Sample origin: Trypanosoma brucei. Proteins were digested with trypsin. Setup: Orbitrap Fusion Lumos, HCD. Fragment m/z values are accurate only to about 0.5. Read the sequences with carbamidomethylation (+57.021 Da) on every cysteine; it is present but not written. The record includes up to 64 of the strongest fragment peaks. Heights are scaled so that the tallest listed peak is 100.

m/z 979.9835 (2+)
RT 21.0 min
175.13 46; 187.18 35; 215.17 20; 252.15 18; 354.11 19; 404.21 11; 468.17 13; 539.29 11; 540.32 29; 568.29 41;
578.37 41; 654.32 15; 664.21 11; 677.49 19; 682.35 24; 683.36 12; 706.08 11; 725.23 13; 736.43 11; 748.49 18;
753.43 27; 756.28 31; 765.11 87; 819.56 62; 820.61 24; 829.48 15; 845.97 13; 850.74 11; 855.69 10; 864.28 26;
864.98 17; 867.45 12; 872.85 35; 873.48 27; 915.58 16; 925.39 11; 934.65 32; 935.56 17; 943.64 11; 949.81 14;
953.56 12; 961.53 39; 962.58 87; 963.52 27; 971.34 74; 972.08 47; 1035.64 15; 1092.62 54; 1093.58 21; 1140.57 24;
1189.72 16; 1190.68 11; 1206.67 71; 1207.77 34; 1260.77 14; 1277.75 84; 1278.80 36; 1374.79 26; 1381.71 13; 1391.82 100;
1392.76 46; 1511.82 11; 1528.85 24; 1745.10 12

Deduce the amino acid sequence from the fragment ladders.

A precursor at m/z 979.9835 with charge 2+ means a neutral mass of 1957.952 Da.

We read the y series from the C-terminus, starting from water plus a proton (19.018):
y1 175.13: +156.11 = R
y3 404.21: +229.08 = a gap that fits D + N, or K/Q + T (order open)
y5 578.37: +174.16 = possibly S + S
y6 677.49: +99.12 = V
y7 748.49: +71.00 = A
y8 819.56: +71.07 = A
y9 934.65: +115.09 = D
y10 1035.64: +100.99 = T
y11 1092.62: +56.98 = G
y12 1206.67: +114.05 = N
y13 1277.75: +71.08 = A
y14 1391.82: +114.07 = N
y15 1528.85: +137.03 = H
From the final y ion to the full peptide (MH+): 430.11 = a gap, not read here

b-ion ladder, read starting at the N-terminus, from a single proton (1.007):
b2 215.17: +214.16 = a gap that fits D + V, or L/I + T (order open)
b 568.29: +353.12 = a gap, not read here
b 682.35: +114.06 = N
b 753.43: +71.08 = A
b 867.45: +114.02 = N
b 1140.57: +273.12 = a gap that fits C(+57.02) + L/I, or S + W (order open)
b 1381.71: +241.14 = a gap that fits K/Q + L/I (order open)

Across the two ladders, b 215.17 to the complement of y 1528.85: 215.95 = a gap that fits D + T, or E + S (order open)

Putting the steps together: [214.16][215.95]HNANGTDAAV[174.16][229.08]R. This is not a full sequence.

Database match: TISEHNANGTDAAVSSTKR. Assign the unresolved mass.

Gap 214.16 -> TI (214.132)
Gap 215.95 -> SE (216.075)
Gap 174.16 -> SS (174.064)
Gap 229.08 -> TK (229.143)
Peptide mass: 1957.945 Da (calculated).

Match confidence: 99%
Explained peaks: 175.13 = y1, 187.18 = a2, 215.17 = b2, 404.21 = y3, 540.32 = a5, 568.29 = b5, 578.37 = y5, 654.32 = a6, 677.49 = y6, 682.35 = b6, 683.36 = b6 13C, 736.43 = b7-NH3, 748.49 = y7, 753.43 = b7, 765.11 = y15^2+, 819.56 = y8, 820.61 = y8 13C, 867.45 = b8, 872.85 = y17^2+, 934.65 = y9, 935.56 = y9 13C, 971.34 = precursor-H2O^2+, 1035.64 = y10, 1092.62 = y11, 1093.58 = y11 13C, 1140.57 = b11, 1189.72 = y12-NH3, 1190.68 = y12-NH3 13C, 1206.67 = y12, 1207.77 = y12 13C, 1260.77 = y13-NH3, 1277.75 = y13, 1278.80 = y13 13C, 1374.79 = y14-NH3, 1381.71 = b14, 1391.82 = y14, 1392.76 = y14 13C, 1511.82 = y15-NH3, 1528.85 = y15